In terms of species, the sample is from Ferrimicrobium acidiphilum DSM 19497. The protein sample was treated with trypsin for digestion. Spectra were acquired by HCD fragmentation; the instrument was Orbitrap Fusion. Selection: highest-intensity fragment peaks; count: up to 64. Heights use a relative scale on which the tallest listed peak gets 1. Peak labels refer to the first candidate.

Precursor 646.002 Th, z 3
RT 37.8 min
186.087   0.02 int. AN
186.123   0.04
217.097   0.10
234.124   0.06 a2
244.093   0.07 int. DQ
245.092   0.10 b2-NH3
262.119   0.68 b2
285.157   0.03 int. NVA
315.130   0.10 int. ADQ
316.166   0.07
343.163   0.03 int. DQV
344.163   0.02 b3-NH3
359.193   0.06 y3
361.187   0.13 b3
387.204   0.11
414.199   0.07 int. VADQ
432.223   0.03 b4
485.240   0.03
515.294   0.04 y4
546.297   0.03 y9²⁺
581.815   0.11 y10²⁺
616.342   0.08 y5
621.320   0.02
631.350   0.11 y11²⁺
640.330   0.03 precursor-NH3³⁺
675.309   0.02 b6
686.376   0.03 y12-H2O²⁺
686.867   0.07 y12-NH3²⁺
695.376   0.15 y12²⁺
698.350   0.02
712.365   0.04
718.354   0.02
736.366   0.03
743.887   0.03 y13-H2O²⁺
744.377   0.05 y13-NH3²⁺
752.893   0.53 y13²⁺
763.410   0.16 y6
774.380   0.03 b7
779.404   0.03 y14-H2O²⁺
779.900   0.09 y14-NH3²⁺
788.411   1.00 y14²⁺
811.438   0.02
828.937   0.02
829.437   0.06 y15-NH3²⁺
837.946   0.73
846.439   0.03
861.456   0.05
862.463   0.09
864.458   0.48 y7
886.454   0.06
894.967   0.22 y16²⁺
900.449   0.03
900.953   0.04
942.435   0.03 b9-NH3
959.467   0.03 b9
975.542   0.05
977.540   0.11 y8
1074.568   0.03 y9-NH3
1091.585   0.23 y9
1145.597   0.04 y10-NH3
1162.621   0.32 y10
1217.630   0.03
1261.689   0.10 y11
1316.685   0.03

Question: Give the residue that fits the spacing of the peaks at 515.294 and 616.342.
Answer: The gap amounts to 101.048; the matching residue is threonine (T) at residue mass 101.048.

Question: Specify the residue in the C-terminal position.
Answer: It is lysine (K).

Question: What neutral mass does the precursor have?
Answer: 1934.984 Da = 3 × (m/z − 1.00728).

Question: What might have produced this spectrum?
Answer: FNVADQVANITFTRPDK
ID confidence: 0.99

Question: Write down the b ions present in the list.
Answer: b2, b3, b4, b6, b7 and b9.

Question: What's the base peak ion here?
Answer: The ion at m/z 788.411 is y14²⁺, corresponding to the last 14 residues (ADQVANITFTRPDK), charge 2+.